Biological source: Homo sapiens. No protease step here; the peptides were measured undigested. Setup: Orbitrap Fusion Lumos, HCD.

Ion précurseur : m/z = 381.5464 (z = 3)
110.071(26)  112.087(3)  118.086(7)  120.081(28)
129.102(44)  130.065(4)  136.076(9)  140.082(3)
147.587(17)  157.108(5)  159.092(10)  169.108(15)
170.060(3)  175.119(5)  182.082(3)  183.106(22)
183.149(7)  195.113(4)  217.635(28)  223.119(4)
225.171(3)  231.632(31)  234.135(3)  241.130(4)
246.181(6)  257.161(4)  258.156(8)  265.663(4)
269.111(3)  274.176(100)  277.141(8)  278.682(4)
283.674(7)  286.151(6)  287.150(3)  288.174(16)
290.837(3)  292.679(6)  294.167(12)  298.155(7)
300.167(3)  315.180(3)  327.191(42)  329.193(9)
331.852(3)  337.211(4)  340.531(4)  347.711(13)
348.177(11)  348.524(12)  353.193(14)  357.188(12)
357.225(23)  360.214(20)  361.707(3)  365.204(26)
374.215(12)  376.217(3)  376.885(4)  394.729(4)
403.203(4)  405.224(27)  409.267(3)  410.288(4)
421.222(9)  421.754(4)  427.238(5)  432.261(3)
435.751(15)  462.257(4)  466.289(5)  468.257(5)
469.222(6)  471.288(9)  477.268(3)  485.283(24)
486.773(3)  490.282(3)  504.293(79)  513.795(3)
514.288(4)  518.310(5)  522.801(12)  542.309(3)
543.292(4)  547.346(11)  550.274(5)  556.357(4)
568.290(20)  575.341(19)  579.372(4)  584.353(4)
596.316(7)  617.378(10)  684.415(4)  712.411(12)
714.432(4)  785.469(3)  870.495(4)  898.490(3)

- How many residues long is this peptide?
  The peptide is 9 residues long.

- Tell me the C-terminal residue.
  Valine, V.

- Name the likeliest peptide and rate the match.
  HRAPIFM(ox)RV
Conf.: 99%

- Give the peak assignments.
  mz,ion
118.086,y1
421.222,y3
568.290,y4
294.167,b2
147.587,b2(2+)
365.204,b3
183.106,b3(2+)
462.257,b4
231.632,b4(2+)
575.341,b5
288.174,b5(2+)
361.707,b6(2+)
257.161,y2-17
357.225,y3-64
504.293,y4-64
617.378,y5-64
714.432,y6-64
785.469,y7-64
277.141,b2-17
348.177,b3-17
223.119,b4-17(2+)
353.193,b6-17(2+)
337.211,a3
547.346,a5
360.214,precursor-64(3+)
110.071,imm(H)
112.087,imm(R-17)
120.081,imm(F)

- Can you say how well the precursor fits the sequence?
  Calculated m/z: 381.5466; error: -0.4 ppm.

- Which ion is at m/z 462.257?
  What appears at m/z 462.257 is b4, namely the first 4 residues (HRAP), charge 1+.